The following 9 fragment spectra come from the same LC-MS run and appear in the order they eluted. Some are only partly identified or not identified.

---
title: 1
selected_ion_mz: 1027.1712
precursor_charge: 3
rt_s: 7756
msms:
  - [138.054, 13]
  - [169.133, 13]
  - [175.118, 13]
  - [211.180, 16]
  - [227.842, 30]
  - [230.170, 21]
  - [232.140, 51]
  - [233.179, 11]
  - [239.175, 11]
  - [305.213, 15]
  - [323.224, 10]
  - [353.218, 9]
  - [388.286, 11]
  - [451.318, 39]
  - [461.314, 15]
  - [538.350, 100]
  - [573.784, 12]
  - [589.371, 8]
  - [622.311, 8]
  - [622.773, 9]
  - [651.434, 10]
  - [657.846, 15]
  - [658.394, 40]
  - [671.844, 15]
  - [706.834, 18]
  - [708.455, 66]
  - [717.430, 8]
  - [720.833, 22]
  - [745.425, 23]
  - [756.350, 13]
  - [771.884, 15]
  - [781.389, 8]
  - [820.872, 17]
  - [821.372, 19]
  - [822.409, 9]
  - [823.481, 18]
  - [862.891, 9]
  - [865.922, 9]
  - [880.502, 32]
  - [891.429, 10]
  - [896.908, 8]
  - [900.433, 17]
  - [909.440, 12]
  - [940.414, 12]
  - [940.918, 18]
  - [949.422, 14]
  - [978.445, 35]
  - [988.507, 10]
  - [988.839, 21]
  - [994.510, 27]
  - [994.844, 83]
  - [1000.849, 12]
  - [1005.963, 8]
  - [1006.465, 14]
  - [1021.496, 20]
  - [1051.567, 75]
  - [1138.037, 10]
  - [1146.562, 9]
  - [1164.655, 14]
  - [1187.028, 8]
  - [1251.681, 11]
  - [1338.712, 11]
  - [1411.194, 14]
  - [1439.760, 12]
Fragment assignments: 305.213 is intact tag; 451.318 is y1; 461.314 is b1; 538.350 is y2; 573.784 is b8-H3PO4(2+); 589.371 is b2; 622.311 is b9-H3PO4(2+); 622.773 is b8(2+); 651.434 is y3; 658.394 is b3-H2O; 671.844 is b10-H3PO4(2+); 708.455 is y4; 720.833 is b10(2+); 745.425 is b4-H3PO4; 756.350 is b11(2+); 771.884 is b12-H3PO4(2+); 820.872 is b12(2+); 821.372 is b12(2+) iso1; 822.409 is b13-H3PO4(2+); 823.481 is y5; 865.922 is b14-H3PO4(2+); 880.502 is y6; 909.440 is b15-H3PO4(2+); 949.422 is b15-H2O(2+); 994.510 is precursor-H3PO4(3+); 994.844 is precursor-H3PO4(3+) iso1; 1005.963 is b16-H2O(2+); 1006.465 is b16-H2O(2+) iso1; 1021.496 is precursor-NH3(3+); 1051.567 is y8; 1146.562 is b8-H3PO4; 1164.655 is y9; 1251.681 is y10; 1338.712 is y11; 1439.760 is y12
Candidate peptides:
1) [TMTpro]-RQSS[Phospho]PSC[Carbamidomethyl]GPVAETSSIGNGDGISK[TMTpro]	uncertain
2) [TMTpro]-RQS[Phospho]SPSC[Carbamidomethyl]GPVAETSSIGNGDGISK[TMTpro]	outside chance
3) [TMTpro]-RQSSPS[Phospho]C[Carbamidomethyl]GPVAETSSIGNGDGISK[TMTpro]	outside chance
The site of the modification is ambiguous.

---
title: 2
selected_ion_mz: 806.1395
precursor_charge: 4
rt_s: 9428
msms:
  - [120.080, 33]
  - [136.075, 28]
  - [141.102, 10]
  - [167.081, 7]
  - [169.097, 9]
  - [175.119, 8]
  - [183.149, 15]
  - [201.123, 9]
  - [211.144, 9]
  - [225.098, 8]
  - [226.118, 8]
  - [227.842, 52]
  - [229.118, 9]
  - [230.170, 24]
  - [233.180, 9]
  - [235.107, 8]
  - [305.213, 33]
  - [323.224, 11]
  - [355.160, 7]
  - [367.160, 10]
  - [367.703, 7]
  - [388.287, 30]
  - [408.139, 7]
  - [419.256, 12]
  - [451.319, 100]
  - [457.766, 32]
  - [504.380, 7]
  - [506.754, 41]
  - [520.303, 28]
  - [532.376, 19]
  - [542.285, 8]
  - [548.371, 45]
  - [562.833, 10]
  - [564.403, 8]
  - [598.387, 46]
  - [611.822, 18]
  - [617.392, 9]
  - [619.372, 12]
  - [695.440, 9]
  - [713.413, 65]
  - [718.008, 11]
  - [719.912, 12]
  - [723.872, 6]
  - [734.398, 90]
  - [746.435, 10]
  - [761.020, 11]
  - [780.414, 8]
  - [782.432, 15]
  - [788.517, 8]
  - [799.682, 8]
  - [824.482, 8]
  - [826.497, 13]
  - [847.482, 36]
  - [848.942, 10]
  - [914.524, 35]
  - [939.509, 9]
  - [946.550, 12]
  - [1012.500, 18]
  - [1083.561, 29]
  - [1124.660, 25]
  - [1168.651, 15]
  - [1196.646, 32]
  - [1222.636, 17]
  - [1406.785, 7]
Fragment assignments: 120.080 is Imm-F; 305.213 is intact tag; 419.256 is b1; 451.319 is y1; 520.303 is b2; 598.387 is y2; 619.372 is b3; 713.413 is y3; 734.398 is b4; 826.497 is y4; 847.482 is b5; 946.550 is b6
Candidate peptides:
1) [TMTpro]-NTVDLVTTC[Carbamidomethyl]HIHS[Phospho]SSDDEIDFK[TMTpro]	outside chance
2) [TMTpro]-NTVDLVTT[Phospho]C[Carbamidomethyl]HIHSSSDDEIDFK[TMTpro]	outside chance
3) [TMTpro]-NTVDLVT[Phospho]TC[Carbamidomethyl]HIHSSSDDEIDFK[TMTpro]	outside chance
4) [TMTpro]-NTVDLVTTC[Carbamidomethyl]HIHSS[Phospho]SDDEIDFK[TMTpro]	outside chance
The site of the modification is ambiguous.

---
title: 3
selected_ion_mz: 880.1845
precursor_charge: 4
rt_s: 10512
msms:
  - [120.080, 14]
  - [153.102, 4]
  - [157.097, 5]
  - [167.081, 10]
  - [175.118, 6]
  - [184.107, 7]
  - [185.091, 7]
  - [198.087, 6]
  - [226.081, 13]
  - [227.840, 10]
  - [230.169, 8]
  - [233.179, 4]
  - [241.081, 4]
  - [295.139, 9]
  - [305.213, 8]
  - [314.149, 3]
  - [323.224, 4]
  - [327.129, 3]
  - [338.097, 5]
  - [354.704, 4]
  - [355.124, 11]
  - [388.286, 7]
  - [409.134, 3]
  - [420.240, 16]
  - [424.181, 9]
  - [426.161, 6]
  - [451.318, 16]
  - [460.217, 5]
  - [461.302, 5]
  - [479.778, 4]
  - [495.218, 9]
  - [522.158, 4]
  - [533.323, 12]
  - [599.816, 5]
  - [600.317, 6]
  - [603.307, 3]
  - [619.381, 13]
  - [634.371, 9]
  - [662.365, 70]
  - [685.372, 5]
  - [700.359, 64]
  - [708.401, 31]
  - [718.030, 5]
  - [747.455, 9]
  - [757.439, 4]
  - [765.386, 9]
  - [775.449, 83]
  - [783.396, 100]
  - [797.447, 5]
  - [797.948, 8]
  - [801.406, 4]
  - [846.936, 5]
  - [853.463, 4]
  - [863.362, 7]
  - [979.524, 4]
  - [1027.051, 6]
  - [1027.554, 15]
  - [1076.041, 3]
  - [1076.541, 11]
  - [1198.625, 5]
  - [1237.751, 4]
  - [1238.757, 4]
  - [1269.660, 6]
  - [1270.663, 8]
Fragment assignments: 120.080 is Imm-F; 305.213 is intact tag; 354.704 is y3(2+); 420.240 is b1; 451.318 is y1; 460.217 is internal-PSFQ; 522.158 is internal-PS[Phospho]QE; 533.323 is b2; 619.381 is y5(2+); 634.371 is a3; 662.365 is b3; 708.401 is y3; 747.455 is a4; 757.439 is b4-H2O; 775.449 is b4; 797.447 is y9-H3PO4(2+); 797.948 is y9-H3PO4(2+) iso1; 1027.051 is y13-H3PO4(2+); 1027.554 is y13-H3PO4(2+) iso1; 1076.041 is y13(2+); 1198.625 is b8-H3PO4; 1237.751 is y5; 1238.757 is y5 iso1; 1269.660 is b9-H3PO4; 1270.663 is b9-H3PO4 iso1
Candidate peptides:
1) [TMTpro]-DLELPS[Phospho]QEAPSFQGTES[Phospho]PK[TMTpro]PC[Carbamidomethyl]K[TMTpro]	favoured
2) [TMTpro]-DLELPS[Phospho]QEAPSFQGT[Phospho]ESPK[TMTpro]PC[Carbamidomethyl]K[TMTpro]	outside chance
The site of the modification is ambiguous.

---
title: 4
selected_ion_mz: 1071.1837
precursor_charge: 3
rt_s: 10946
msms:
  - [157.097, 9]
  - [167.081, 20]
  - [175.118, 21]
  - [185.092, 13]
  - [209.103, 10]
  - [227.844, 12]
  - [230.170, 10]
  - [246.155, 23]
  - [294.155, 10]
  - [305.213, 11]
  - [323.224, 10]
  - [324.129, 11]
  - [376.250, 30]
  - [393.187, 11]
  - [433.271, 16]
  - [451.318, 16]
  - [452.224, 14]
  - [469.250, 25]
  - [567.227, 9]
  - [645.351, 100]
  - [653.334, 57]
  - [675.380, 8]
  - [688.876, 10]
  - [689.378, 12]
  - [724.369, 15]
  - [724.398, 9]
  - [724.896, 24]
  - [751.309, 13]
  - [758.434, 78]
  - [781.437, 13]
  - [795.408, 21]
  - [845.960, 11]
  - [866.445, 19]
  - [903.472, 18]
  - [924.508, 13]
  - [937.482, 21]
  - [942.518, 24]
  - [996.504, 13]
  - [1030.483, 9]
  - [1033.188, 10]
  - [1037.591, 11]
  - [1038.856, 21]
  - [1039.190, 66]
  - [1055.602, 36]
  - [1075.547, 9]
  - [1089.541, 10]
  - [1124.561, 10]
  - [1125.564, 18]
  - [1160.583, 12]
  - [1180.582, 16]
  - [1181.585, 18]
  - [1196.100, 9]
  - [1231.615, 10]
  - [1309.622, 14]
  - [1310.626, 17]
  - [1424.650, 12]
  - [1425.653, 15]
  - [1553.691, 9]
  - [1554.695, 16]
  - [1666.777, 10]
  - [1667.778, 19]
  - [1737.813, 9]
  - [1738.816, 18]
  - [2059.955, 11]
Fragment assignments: 157.097 is internal-PS-CO; 167.081 is internal-PS-H2O; 175.118 is y1; 185.092 is internal-PS; 209.103 is internal-HA; 246.155 is y2; 305.213 is intact tag; 376.250 is b1; 393.187 is internal-PSHA; 433.271 is b2; 469.250 is y5-H3PO4; 567.227 is y5; 645.351 is b4; 653.334 is y7-H3PO4; 688.876 is b11(2+); 689.378 is b11(2+) iso1; 724.369 is y8-H3PO4; 724.398 is b12(2+); 751.309 is y7; 758.434 is b5; 795.408 is y9-H3PO4; 866.445 is y10-H3PO4; 924.508 is b7-H2O; 937.482 is y11-H3PO4; 942.518 is b7; 1037.591 is b8-H2O; 1055.602 is b8; 1124.561 is b19(2+); 1180.582 is y13-H3PO4; 1181.585 is y13-H3PO4 iso1; 1309.622 is y14-H3PO4; 1310.626 is y14-H3PO4 iso1; 1424.650 is y15-H3PO4; 1425.653 is y15-H3PO4 iso1; 1553.691 is y16-H3PO4; 1554.695 is y16-H3PO4 iso1; 1666.777 is y17-H3PO4; 1667.778 is y17-H3PO4 iso1; 1737.813 is y18-H3PO4; 1738.816 is y18-H3PO4 iso1
Candidate peptides:
1) [TMTpro]-AGPDLPSLPSHALEDEGWAAAAPSPGS[Phospho]AR	secure
Molecular formula: C131[13C]7H213N36[15N]2O48P; Calculated mass: 3210.5308 Da; Stretches of unproven order: P3-D4, P6-S7, P9-H11, L13-A19, P23-S24, P25-S27

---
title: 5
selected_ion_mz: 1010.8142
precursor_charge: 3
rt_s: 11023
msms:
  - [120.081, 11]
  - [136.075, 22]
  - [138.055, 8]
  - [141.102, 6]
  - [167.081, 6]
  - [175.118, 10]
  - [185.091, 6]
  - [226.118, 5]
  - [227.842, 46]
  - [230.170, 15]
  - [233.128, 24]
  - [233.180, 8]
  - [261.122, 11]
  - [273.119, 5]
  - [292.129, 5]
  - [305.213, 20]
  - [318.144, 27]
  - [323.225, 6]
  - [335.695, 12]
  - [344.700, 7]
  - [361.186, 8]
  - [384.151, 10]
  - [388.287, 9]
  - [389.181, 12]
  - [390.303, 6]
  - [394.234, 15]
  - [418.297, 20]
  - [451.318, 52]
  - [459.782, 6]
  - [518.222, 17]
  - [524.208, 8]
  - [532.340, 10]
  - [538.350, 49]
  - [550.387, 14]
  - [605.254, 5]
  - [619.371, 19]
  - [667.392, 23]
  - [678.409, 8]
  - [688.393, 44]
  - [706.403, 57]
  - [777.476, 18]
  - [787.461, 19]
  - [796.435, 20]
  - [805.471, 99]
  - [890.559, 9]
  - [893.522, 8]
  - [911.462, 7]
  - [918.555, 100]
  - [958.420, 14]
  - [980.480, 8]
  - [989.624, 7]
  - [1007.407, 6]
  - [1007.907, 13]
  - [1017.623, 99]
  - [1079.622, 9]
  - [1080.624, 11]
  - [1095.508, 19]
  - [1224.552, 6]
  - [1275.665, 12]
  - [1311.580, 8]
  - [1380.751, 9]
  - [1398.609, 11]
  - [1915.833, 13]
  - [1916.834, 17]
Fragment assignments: 136.075 is Imm-Y; 233.128 is internal-PY-CO; 261.122 is internal-PY; 292.129 is internal-YGA; 305.213 is intact tag; 318.144 is internal-PYG; 389.181 is internal-PYGA; 390.303 is a1; 418.297 is b1; 451.318 is y1; 518.222 is internal-PYGAE; 532.340 is b2; 538.350 is y2; 605.254 is internal-PYGAES; 619.371 is b3; 667.392 is y3; 678.409 is a4; 688.393 is b4-H2O; 706.403 is b4; 777.476 is a5; 787.461 is b5-H2O; 796.435 is y4; 805.471 is b5; 890.559 is a6; 911.462 is y5; 918.555 is b6; 958.420 is y15-H3PO4(2+); 980.480 is y6-H3PO4; 989.624 is a7; 1007.407 is y15(2+); 1007.907 is y15(2+) iso1; 1017.623 is b7; 1095.508 is y7-H3PO4; 1224.552 is y8-H3PO4; 1311.580 is y9-H3PO4; 1398.609 is y10-H3PO4; 1915.833 is y15-H3PO4; 1916.834 is y15-H3PO4 iso1
Candidate peptides:
1) [TMTpro]-LNSSVLVPYGAESSEDS[Phospho]DEESK[TMTpro]	secure
Molecular formula: C113[13C]14H203N26[15N]4O52P; Calculated mass: 3029.4251 Da; Stretches of unproven order: P8-S17

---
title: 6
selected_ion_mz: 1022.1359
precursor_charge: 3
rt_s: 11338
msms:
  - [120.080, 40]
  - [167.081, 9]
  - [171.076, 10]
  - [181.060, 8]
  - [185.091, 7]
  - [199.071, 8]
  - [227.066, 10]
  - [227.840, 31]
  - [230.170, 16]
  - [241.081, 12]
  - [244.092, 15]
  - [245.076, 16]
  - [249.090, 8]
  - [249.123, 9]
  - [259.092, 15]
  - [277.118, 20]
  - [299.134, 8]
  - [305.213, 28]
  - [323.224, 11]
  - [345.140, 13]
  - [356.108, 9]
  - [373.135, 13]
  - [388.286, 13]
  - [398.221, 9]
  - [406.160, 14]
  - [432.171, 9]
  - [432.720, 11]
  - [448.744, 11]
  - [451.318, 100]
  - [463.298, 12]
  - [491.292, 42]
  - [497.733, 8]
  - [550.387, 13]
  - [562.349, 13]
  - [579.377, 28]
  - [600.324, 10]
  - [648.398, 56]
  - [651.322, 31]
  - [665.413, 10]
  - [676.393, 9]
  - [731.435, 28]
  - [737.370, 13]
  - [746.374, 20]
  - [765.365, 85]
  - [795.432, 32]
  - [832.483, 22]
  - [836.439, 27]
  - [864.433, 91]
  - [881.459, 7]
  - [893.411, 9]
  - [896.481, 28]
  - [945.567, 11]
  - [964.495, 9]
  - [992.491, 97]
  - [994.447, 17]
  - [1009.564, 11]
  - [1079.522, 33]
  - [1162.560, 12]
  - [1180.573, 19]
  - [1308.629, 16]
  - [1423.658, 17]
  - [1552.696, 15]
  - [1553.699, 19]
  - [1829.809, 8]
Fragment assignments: 120.080 is Imm-F; 227.066 is internal-DE-H2O; 241.081 is internal-EE-H2O; 244.092 is internal-QD; 245.076 is internal-DE; 249.090 is internal-TM[Oxidation]; 249.123 is internal-EF-CO; 259.092 is internal-EE; 277.118 is internal-EF; 305.213 is intact tag; 345.140 is internal-TQD; 373.135 is internal-QDE; 398.221 is y4-H3PO4(2+); 406.160 is internal-EFE; 432.171 is internal-STQD; 448.744 is y5-H3PO4(2+); 451.318 is y1; 463.298 is a1; 491.292 is b1; 497.733 is y5(2+); 562.349 is y2-NH3; 579.377 is y2; 648.398 is y3-H3PO4; 651.322 is b2; 737.370 is a3; 746.374 is y3; 765.365 is b3; 795.432 is y4-H3PO4; 836.439 is a4; 864.433 is b4; 893.411 is y4; 896.481 is y5-H3PO4; 964.495 is a5; 992.491 is b5; 994.447 is y5; 1009.564 is y6-H3PO4; 1079.522 is b6; 1162.560 is b7-H2O; 1180.573 is b7; 1308.629 is b8; 1423.658 is b9; 1552.696 is b10; 1553.699 is b10 iso1
Candidate peptides:
1) [TMTpro]-WC[Carbamidomethyl]NVQSTQDEFEELTM[Oxidation]S[Phospho]QK[TMTpro]	secure
Molecular formula: C115[13C]14H201N28[15N]4O47PS2; Calculated mass: 3063.3852 Da; Stretches of unproven order: F11-L14

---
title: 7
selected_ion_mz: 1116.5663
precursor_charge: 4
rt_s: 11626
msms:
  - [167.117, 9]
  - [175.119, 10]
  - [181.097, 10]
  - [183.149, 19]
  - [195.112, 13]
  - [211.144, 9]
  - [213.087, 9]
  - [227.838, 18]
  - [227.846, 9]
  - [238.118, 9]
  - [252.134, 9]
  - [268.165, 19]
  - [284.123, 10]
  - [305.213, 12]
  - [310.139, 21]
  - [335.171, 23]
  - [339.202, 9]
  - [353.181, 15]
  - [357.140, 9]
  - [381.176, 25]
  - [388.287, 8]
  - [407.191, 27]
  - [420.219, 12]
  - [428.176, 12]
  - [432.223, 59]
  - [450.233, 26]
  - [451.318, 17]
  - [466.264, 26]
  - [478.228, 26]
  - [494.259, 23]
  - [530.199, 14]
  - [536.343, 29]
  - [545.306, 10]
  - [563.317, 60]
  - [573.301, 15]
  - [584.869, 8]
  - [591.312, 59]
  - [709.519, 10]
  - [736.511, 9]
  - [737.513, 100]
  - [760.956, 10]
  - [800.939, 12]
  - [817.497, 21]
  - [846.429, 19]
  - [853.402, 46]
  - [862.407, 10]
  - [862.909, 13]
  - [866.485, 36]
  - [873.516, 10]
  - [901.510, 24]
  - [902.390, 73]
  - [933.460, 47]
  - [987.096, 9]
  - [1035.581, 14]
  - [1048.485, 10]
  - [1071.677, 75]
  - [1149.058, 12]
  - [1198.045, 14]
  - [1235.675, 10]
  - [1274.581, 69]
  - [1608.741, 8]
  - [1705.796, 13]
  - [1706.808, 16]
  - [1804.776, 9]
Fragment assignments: 167.117 is internal-PP-CO; 175.119 is y1; 183.149 is internal-LP-CO; 195.112 is internal-PP; 211.144 is internal-LP; 213.087 is internal-PD; 252.134 is internal-PPG; 268.165 is internal-PLG; 284.123 is internal-PDA; 305.213 is intact tag; 310.139 is internal-PPD; 339.202 is internal-PLGA; 353.181 is internal-PPSA; 381.176 is internal-PPDA; 407.191 is internal-PPPD; 420.219 is y4; 450.233 is internal-PPPSA; 466.264 is internal-PPSAL; 478.228 is internal-PPPDA; 494.259 is internal-PPDAL; 530.199 is internal-PPGT[Phospho]P; 536.343 is b5-H3PO4(2+); 563.317 is internal-PPPSAL; 584.869 is b6-H3PO4(2+); 591.312 is internal-PPPDAL; 709.519 is a1; 737.513 is b1; 760.956 is b10-H3PO4(2+); 800.939 is b10-H2O(2+); 817.497 is b11-H3PO4(2+); 846.429 is y8; 853.402 is y17-H3PO4(2+); 866.485 is b11(2+); 902.390 is y17(2+); 933.460 is y9; 1035.581 is b15(2+); 1048.485 is y10; 1071.677 is b5-H3PO4; 1274.581 is y12; 1608.741 is y16-H3PO4; 1705.796 is y17-H3PO4; 1706.808 is y17-H3PO4 iso1
Candidate peptides:
1) [TMTpro]-K[TMTpro]PPGT[Phospho]PPPSALPLGAPPPDALPPGPT[Phospho]PEDSPSLETGSR	probable
Molecular formula: C181[13C]14H312N44[15N]4O66P2; Calculated mass: 4462.2360 Da; Stretches of unproven order: P2-L11, P12-A15, P16-L21, P22-T26, P27-E28, P31-E34, T35-S37

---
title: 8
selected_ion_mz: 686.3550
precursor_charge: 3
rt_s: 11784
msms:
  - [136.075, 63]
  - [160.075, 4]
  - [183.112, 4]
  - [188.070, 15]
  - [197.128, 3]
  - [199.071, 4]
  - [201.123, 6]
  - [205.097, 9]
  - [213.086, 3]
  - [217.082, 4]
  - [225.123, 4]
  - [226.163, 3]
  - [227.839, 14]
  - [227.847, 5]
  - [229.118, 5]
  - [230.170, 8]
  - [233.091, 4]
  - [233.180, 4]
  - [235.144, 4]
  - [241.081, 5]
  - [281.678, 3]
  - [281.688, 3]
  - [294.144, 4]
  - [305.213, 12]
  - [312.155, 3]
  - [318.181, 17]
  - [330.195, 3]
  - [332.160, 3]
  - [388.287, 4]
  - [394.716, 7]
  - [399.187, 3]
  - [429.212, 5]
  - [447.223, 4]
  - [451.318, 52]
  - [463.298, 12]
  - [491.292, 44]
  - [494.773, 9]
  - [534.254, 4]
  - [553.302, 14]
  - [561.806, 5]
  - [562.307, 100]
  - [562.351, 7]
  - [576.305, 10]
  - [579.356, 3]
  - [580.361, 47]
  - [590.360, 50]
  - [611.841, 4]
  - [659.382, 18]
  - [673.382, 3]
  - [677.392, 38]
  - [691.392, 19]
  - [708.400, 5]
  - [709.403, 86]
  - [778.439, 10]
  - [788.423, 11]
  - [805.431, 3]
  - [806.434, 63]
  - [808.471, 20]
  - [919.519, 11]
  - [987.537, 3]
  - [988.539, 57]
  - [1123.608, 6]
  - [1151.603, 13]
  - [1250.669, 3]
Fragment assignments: 136.075 is Imm-Y; 199.071 is internal-SE-H2O; 201.123 is internal-VE-CO; 217.082 is internal-SE; 226.163 is y1(2+); 229.118 is internal-VE; 281.678 is y2-H2O(2+); 305.213 is intact tag; 451.318 is y1; 463.298 is a1; 491.292 is b1; 562.351 is y2-H2O; 580.361 is y2; 590.360 is b2; 659.382 is b3-H2O; 677.392 is b3; 691.392 is y3-H2O; 709.403 is y3; 778.439 is a4; 788.423 is b4-H2O; 806.434 is b4; 808.471 is y4; 919.519 is b5; 988.539 is b6-H3PO4; 1151.603 is b7-H3PO4; 1250.669 is b8-H3PO4
Candidate peptides:
1) [TMTpro]-WVSELS[Phospho]YVEEK[TMTpro]	secure
Molecular formula: C79[13C]14H144N15[15N]4O30P; Calculated mass: 2056.0415 Da; Stretches of unproven order: S6-Y7

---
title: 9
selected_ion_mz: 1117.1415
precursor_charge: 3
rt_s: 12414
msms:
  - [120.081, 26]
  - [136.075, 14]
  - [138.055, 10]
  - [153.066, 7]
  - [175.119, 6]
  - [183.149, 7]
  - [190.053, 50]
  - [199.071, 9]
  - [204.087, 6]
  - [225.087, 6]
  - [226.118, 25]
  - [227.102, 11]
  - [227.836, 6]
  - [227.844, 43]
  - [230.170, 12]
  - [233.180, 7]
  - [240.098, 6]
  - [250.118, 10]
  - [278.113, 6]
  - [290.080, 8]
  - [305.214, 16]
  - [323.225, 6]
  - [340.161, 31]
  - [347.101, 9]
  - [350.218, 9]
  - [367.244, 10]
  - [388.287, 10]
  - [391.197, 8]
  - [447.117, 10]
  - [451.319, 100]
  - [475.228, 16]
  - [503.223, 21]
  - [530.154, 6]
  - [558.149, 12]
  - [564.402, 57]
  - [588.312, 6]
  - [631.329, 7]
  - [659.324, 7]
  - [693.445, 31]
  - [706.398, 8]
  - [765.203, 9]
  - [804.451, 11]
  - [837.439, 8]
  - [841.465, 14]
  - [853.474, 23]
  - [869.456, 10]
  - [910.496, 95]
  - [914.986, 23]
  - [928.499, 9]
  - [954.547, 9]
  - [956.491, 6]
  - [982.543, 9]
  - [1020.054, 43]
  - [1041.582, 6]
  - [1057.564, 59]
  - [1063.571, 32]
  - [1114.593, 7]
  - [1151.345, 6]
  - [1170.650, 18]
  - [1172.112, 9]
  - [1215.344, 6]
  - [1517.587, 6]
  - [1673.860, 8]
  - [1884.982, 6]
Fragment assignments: 120.081 is Imm-F; 136.075 is Imm-Y; 190.053 is b1; 226.118 is internal-PQ; 250.118 is internal-NY-CO; 278.113 is internal-NY; 290.080 is internal-C[Carbamidomethyl]E; 305.214 is intact tag; 340.161 is internal-PQN; 347.101 is internal-GC[Carbamidomethyl]E; 367.244 is internal-PLR; 391.197 is internal-NYL; 451.319 is y1; 503.223 is internal-PQNY; 564.402 is y2; 693.445 is y3; 706.398 is internal-PLRPQN; 853.474 is y4; 910.496 is y5; 914.986 is y12(2+); 1020.054 is y14(2+); 1057.564 is y6; 1063.571 is y15(2+); 1170.650 is y7
Candidate peptides:
1) [Acetyl]-M[Oxidation]EDS[Phospho]MDMDMSPLRPQNYLFGC[Carbamidomethyl]ELK[TMTpro]	favoured

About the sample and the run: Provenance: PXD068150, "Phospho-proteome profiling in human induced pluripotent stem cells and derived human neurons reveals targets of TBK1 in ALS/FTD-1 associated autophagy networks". Sample species: Homo sapiens. Recorded for this sample: method: TMTpro 18-plex, Orbitrap HCD MS2. Proteolytic enzyme: trypsin. The spectra were recorded with HCD fragmentation.